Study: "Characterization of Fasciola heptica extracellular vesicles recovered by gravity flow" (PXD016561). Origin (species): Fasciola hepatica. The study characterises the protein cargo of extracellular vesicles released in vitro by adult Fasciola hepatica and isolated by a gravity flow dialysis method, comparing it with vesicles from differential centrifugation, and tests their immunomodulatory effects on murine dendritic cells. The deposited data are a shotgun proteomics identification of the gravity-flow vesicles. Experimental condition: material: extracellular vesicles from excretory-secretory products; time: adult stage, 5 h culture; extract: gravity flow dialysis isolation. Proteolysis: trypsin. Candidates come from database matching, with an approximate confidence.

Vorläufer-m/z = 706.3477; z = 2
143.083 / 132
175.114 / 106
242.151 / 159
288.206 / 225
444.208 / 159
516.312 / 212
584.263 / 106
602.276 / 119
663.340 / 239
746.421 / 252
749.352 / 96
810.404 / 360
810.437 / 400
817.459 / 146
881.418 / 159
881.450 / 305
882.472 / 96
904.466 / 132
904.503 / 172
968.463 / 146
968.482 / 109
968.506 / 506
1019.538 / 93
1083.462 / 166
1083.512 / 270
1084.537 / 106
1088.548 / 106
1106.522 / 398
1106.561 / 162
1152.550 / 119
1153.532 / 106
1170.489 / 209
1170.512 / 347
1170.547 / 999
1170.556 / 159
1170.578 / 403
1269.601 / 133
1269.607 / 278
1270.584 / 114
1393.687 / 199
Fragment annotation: 143.083 -> b2+; 242.151 -> b3+; 288.206 -> y2+; 444.208 -> b5+; 516.312 -> y4+; 584.263 -> b7-H2O+; 602.276 -> b7+; 663.340 -> y5+; 746.421 -> y6-CH4SO+; 749.352 -> b8+; 810.404 -> y6+; 817.459 -> y7-CH4SO+; 881.450 -> y7+; 968.482 -> y8+; 1083.512 -> y9+; 1152.550 -> y10-H2O+; 1153.532 -> y10-NH3+; 1170.547 -> y10+; 1269.607 -> y11+
Possible peptides:
* AAVSDSAFM[Oxidation]EVLR [0.99]
Elemental formula: C60H98N16O21S
Share of listed intensity explained: 50%